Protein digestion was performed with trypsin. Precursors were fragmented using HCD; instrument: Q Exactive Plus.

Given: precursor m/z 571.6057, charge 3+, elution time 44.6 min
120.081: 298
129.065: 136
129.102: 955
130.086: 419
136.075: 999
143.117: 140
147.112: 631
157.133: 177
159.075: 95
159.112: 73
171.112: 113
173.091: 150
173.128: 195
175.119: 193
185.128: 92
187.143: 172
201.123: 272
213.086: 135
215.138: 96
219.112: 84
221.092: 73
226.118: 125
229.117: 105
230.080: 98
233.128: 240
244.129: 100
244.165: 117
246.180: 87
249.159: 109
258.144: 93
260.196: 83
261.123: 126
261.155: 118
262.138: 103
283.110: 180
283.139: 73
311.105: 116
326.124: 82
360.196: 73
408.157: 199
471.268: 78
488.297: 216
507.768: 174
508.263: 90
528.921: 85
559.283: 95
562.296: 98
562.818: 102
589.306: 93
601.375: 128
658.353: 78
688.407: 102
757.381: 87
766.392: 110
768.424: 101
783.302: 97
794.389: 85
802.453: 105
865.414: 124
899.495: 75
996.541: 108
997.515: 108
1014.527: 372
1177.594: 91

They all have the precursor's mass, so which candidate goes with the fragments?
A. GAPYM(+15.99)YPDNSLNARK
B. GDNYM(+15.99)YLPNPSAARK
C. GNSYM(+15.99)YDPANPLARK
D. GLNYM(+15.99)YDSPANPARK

GAPYM(+15.99)YPDNSLNARK (A).

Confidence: 0.99
Peak identities:
136.075: Imm-Y
129.102: y(1)-H2O
147.112: y(1)
130.086: y(1)-NH3
1014.527: y(9)
488.297: y(4)
408.157: int PYM(+15.99)
507.768: y(9)++
129.065: b(2)
601.375: y(5)
226.118: b(3)
997.515: y(9)-NH3
802.453: y(7)
688.407: y(6)
783.302: int PYM(+15.99)YPD
589.306: y(10)++
1177.594: y(10)
528.921: y(13)+++
471.268: y(4)-NH3